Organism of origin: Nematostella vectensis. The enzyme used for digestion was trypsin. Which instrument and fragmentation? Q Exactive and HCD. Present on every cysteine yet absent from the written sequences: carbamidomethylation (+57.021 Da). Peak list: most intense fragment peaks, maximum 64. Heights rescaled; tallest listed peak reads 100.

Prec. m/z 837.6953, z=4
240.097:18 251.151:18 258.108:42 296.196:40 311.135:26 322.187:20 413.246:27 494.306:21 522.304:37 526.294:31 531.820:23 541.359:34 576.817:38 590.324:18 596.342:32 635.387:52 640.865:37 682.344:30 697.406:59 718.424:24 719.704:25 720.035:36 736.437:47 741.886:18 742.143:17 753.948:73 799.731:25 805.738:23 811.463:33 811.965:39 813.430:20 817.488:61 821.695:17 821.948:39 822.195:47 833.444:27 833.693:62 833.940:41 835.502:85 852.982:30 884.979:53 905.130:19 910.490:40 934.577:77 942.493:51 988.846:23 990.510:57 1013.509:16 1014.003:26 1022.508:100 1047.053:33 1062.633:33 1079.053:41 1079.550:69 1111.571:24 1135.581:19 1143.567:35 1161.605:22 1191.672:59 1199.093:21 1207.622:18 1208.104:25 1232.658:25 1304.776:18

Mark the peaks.
y4 at 541.36, y6(2+) at 413.25, y8(2+) at 526.29, y9(2+) at 576.82, y10(2+) at 640.87, y11(2+) at 697.41, y12(2+) at 753.95, y13(2+) at 811.46, y14(2+) at 884.98, y14(3+) at 590.32, y15(2+) at 942.49, y16(2+) at 1022.51, y17(2+) at 1079.05, y17(3+) at 719.70, y18(2+) at 1143.57, y22(3+) at 905.13, b5 at 522.30, b6 at 635.39, b7 at 736.44, b8 at 835.50, b9 at 934.58, b10 at 1062.63, b10(2+) at 531.82, b11 at 1191.67, b11(2+) at 596.34, y14-64(2+) at 852.98, y15-64(2+) at 910.49, y16-64(2+) at 990.51, y16-18(2+) at 1013.51, y16-17(2+) at 1014.00, y17-64(2+) at 1047.05, y18-64(2+) at 1111.57, y19-17(2+) at 1199.09, b3-18 at 296.20, b7-18 at 718.42, b8-18 at 817.49, a5 at 494.31, precursor-64(4+) at 821.70, precursor-17(4+) at 833.44, int QE-18 at 240.10, int HL at 251.15, int QE at 258.11, int LAH at 322.19, y17(3+)+i at 720.04, y13(2+)+i at 811.97, precursor-64(4+)+i at 821.95, precursor-64(4+)+2i at 822.20, precursor-17(4+)+i at 833.69, precursor-17(4+)+2i at 833.94, y17(2+)+i at 1079.55

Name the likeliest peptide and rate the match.
1. VTLAHLTVVQELCDM(ox)DLLKTPEHFPIRR (confidence 0.99)

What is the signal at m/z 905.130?
The signal at m/z 905.130 corresponds to y22(3+), namely the last 22 residues (TVVQELCDMDLLKTPEHFPIRR), charge 3+.

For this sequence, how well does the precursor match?
The theoretical m/z is 837.6955, which gives an error of -0.3 ppm.